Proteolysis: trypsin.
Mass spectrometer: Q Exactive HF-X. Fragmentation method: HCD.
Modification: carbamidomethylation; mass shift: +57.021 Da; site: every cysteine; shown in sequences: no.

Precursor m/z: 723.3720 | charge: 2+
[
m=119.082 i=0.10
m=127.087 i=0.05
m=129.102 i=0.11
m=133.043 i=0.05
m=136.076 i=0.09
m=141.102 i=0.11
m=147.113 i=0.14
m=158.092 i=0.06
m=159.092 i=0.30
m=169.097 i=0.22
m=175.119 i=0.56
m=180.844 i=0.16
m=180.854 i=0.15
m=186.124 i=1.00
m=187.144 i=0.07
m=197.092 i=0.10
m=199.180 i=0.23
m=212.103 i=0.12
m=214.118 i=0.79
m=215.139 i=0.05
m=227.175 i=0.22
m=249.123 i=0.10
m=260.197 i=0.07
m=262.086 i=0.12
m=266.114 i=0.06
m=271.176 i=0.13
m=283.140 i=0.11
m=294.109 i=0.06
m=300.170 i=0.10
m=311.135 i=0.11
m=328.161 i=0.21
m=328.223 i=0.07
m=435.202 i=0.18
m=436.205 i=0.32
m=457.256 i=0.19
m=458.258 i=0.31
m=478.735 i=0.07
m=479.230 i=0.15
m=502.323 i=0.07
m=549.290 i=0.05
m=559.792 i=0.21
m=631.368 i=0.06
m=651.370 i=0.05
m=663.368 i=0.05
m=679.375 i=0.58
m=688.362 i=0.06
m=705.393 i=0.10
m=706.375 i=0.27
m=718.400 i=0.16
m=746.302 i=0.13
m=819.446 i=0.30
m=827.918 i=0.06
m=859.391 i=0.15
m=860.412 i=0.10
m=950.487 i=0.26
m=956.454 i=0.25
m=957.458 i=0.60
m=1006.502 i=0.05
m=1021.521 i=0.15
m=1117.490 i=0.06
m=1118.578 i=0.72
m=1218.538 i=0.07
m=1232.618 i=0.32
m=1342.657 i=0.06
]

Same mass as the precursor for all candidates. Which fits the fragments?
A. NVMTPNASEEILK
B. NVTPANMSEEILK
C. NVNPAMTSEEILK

Option C.

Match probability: 0.99
Fragment assignments:
129.102  y1-H2O
141.102  internal-PA-CO
147.113  y1
169.097  internal-PA
186.124  a2
197.092  b2-NH3
199.180  internal-IL-CO
212.103  internal-NP
214.118  b2
227.175  internal-IL
260.197  y2
283.140  internal-NPA
300.170  a3
311.135  b3-NH3
328.161  b3
502.323  y4
559.792  y10(2+)
631.368  y5
718.400  y6
819.446  y7
950.487  y8
1021.521  y9
1118.578  y10
1232.618  y11